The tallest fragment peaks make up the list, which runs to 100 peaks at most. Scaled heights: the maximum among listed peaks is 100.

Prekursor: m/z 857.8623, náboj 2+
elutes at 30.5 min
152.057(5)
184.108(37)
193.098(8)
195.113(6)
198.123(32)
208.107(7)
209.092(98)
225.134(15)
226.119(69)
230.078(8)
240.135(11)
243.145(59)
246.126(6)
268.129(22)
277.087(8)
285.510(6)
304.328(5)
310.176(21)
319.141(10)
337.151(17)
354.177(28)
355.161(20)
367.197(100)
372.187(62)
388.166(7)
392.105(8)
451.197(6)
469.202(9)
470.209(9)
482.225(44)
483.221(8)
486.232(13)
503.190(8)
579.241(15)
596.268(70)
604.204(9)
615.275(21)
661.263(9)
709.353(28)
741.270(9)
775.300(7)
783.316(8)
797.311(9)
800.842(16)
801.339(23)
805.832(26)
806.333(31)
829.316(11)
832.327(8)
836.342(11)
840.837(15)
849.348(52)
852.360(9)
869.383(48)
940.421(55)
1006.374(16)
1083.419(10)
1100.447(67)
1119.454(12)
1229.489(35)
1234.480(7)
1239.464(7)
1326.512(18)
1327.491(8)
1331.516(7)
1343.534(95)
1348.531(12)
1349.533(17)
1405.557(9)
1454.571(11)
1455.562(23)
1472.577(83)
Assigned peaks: 310.18 -> y2; 367.20 -> y3; 482.23 -> y4; 596.27 -> y5; 709.35 -> y6; 869.38 -> y7; 940.42 -> y8; 1100.45 -> y9; 1229.49 -> y10; 1343.53 -> y11; 1472.58 -> y12; 800.84 -> y13²⁺; 243.15 -> b2; 372.19 -> b3; 486.23 -> b4; 615.28 -> b5; 775.30 -> b6; 1006.37 -> b8; 1119.45 -> b9; 1348.53 -> b11; 1405.56 -> b12; 579.24 -> y5-NH3; 852.36 -> y7-NH3; 1083.42 -> y9-NH3; 1326.51 -> y11-NH3; 1454.57 -> y12-H2O; 1455.56 -> y12-NH3; 225.13 -> b2-H2O; 226.12 -> b2-NH3; 354.18 -> b3-H2O; 355.16 -> b3-NH3; 469.20 -> b4-NH3; 829.32 -> b7-NH3; 849.35 -> precursor-NH3²⁺; 230.08 -> internal-ND; 388.17 -> internal-C(cam)IN; 392.11 -> internal-C(cam)AC(cam); 503.19 -> internal-C(cam)IND; 801.34 -> y13²⁺ isotope; 1349.53 -> b11 isotope
Rank 1: NKENEC(cam)AC(cam)INDGYK (99%)
Modified residues: carbamidomethylation on C6 and carbamidomethylation on C8 | Precursor mass error: +0.8 ppm | Share of listed intensity explained: 73% | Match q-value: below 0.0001 | Measured neutral mass: 1713.710 Da | Order not shown by the fragments: Y13-K14

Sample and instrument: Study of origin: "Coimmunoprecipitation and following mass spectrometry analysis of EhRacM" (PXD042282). Sample species: Entamoeba histolytica HM-1:IMSS. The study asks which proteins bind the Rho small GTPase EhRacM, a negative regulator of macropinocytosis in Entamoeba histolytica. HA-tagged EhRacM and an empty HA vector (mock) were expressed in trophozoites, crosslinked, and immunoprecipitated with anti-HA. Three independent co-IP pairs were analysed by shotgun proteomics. Sample conditions: strain: HM-1:IMSS; material: trophozoites; genotype: HA-EhRacM overexpression; treatment: DSP crosslinking; medium: BIS medium; extract: anti-HA co-immunoprecipitation eluate. The proteins were cleaved with trypsin. Source instrument: Orbitrap Fusion Lumos.